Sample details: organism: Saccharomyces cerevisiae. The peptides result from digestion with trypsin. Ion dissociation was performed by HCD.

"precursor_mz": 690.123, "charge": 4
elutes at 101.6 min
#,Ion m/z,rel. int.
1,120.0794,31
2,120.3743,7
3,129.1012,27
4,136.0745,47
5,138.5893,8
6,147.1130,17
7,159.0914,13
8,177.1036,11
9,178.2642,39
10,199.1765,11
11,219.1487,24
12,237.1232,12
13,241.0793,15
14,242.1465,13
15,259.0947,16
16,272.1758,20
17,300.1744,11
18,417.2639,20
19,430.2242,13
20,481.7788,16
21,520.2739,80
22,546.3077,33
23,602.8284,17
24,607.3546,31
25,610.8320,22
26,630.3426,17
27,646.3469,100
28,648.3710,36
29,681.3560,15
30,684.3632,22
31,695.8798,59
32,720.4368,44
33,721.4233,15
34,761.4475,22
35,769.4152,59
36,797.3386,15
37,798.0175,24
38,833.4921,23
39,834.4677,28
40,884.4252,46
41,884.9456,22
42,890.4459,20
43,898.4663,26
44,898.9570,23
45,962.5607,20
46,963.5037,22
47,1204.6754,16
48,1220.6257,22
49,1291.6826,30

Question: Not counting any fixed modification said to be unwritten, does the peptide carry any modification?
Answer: No, nothing to report.

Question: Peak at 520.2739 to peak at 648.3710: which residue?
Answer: The gap is 128.0971, which matches lysine (K), residue mass 128.0950.

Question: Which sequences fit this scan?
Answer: IKDHLLLEEEFVSNSEILKPFEK
Conf.: 99%
Also possible: none

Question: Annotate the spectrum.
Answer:
646.3469: y11(2+)
520.2739: y4
769.4152: y13(2+)
695.8798: y12(2+)
720.4368: b6
648.3710: y5
546.3077: b9(2+)
607.3546: b5
120.0794: imm. F
1291.6826: y11
129.1012: y1-18
898.4663: y15(2+)
610.8320: b10(2+)
761.4475: y6
684.3632: b11(2+)
417.2639: b7(2+)
962.5607: b8
602.8284: y10(2+)
147.1130: y1
481.7788: b8(2+)

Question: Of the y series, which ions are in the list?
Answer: y1, y4, y5, y6, y10, y11, y12, y13 and y15.